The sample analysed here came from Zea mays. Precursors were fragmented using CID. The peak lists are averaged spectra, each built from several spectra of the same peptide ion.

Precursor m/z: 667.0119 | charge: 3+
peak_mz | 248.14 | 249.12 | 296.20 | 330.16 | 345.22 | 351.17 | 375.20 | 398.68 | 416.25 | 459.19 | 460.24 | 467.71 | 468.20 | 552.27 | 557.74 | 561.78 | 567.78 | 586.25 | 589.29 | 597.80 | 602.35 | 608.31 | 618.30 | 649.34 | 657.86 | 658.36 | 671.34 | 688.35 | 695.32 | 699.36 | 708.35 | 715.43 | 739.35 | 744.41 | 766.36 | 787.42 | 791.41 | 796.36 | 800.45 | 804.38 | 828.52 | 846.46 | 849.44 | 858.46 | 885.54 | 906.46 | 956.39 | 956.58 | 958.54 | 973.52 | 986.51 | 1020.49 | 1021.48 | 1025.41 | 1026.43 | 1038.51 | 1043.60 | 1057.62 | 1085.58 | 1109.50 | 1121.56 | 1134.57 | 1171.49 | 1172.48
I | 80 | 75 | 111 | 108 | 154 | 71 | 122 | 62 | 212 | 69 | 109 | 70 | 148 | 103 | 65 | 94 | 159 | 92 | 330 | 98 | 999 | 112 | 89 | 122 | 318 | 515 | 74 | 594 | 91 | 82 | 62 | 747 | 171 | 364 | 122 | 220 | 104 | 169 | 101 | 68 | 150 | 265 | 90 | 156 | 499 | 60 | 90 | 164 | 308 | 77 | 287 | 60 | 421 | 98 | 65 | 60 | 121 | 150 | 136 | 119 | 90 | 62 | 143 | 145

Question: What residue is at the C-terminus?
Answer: R (arginine).

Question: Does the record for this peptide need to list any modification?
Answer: Yes, modified as follows: carbamidomethylation on C9.

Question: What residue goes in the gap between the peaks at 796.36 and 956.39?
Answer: The interval measures 160.03 and matches cysteine (C) with carbamidomethylation, residue mass 160.03.

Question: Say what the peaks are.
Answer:
416.25 → y4
602.35 → y6
715.43 → y7
828.52 → y8
885.54 → y9
956.58 → y10
1043.60 → y11
351.17 → b3
608.31 → b6
739.35 → b7
796.36 → b8
398.68 → b8^2
956.39 → b9
557.74 → b11^2
1171.49 → b12
586.25 → b12^2
1025.41 → b10-H2O
1026.43 → b10-H2O isotope
1172.48 → b12 isotope

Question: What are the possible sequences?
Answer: NVHLSGMGC(+57.02)SAGLISVGLAR
Conf.: 0.99
Alternative assignments: none

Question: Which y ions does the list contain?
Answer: y4, y6, y7, y8, y9, y10 and y11.